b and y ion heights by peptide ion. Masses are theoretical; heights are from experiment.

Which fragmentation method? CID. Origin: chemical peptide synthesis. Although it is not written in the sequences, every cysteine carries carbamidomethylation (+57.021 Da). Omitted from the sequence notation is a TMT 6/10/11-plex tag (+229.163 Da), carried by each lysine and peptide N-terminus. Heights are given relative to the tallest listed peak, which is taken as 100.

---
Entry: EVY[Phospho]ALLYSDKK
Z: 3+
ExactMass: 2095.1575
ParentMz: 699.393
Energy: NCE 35
moz: [359.21,367.27,376.28,424.78,458.28,468.30,549.83,606.37,662.92,701.31,733.53,772.35,819.95,848.56,860.95,869.48,885.43,935.59,998.52,1098.66,1161.58,1211.74,1363.64]
intensity: [21,100,16,10,10,33,40,28,6,1,13,14,16,5,13,38,39,17,26,8,9,2,25]
annotation: ["b1","y2++","y1","y3++","b2","y4++","y5++","y6++","y7++","b3","y2","b4","y9++","y3","b10++","y10++","b5","y4","b6","y5","b7","y6","b9"]

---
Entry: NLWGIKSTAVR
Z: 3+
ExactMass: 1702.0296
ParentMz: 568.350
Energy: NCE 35
moz: [175.12,344.21,345.22,445.78,446.27,457.30,502.33,530.84,533.30,585.87,623.88,629.39,643.38,679.91,680.42,700.40,715.43,764.97,813.48,890.56,1060.67]
intensity: [11,20,4,4,7,20,4,24,9,36,36,11,11,60,18,33,100,60,9,2,4]
annotation: ["y1","b1","y3","y6++","y4","b2","y7++","y8++","y5","b6++","y9++","b7++","b3","b8++","y10++","b4","b9++","b10++","b5","y6","y8"]

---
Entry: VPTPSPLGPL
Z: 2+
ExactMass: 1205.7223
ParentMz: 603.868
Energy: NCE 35
moz: [229.15,286.18,329.24,399.26,496.31,527.34,583.34,680.40,711.42,878.50,921.56,978.58]
intensity: [33,14,24,1,100,28,2,23,100,25,30,70]
annotation: ["y2","y3","b1","y4","y5","b3","y6","y7","b5","y9","b7","b8"]

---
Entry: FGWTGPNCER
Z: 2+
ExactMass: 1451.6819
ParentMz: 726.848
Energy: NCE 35
moz: [304.16,338.15,377.24,434.26,464.19,578.24,620.34,675.29,721.39,732.31,778.41,833.36,875.46,989.50,1019.44,1076.46,1149.53,1278.58]
intensity: [5,2,49,44,10,3,100,27,24,36,59,78,5,28,29,97,12,54]
annotation: ["y2","y5++","b1","b2","y3","y4","b3","y5","b4","y6","b5","y7","b6","b7","y8","y9","b8","b9"]